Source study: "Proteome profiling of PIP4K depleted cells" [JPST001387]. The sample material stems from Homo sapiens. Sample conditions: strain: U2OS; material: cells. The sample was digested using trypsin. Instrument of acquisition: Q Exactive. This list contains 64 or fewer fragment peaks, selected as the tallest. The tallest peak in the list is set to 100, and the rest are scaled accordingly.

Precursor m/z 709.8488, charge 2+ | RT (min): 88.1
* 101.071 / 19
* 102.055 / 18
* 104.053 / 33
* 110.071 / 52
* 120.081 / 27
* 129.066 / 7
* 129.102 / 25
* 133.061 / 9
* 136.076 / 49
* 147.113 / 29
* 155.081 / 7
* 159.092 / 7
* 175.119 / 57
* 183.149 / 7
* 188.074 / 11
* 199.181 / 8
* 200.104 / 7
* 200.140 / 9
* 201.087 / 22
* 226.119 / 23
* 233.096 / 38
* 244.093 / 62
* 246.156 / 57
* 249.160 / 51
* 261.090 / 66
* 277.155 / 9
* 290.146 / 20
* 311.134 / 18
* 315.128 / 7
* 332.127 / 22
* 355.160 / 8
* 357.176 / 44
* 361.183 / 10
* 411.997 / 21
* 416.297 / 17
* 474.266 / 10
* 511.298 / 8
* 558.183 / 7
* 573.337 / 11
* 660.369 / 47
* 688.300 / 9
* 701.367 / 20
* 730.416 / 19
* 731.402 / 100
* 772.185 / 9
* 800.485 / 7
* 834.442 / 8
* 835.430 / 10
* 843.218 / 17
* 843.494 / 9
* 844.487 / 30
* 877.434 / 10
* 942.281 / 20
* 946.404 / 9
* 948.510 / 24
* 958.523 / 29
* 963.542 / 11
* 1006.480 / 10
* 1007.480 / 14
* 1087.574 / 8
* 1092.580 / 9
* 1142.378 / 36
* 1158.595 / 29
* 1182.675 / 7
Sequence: MEAENLASVIDAR, confident, 99%
Modifications: none; Molecular formula: C58H99N17O22S; Monoisotopic mass: 1417.6871 Da; Mass error: -2.9 ppm; Intensity explained: 45%; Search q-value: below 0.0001; Protein: U3 small nucleolar RNA-associated protein 25 homolog (UTP25, Q68CQ4); Organism: Homo sapiens; Residues whose order the peaks leave open: M1-E2
Marked peaks:
m/z 102.055: Imm-E
m/z 104.053: Imm-M
m/z 175.119: y1
m/z 233.096: a2
m/z 246.156: y2
m/z 261.090: b2
m/z 315.128: internal AEN
m/z 332.127: b3
m/z 357.176: internal ENL
m/z 361.183: y3
m/z 474.266: y4
m/z 558.183: b5-NH3
m/z 573.337: y5
m/z 660.369: y6
m/z 688.300: b6
m/z 731.402: y7
m/z 844.487: y8
m/z 958.523: y9
m/z 1087.574: y10
m/z 1158.595: y11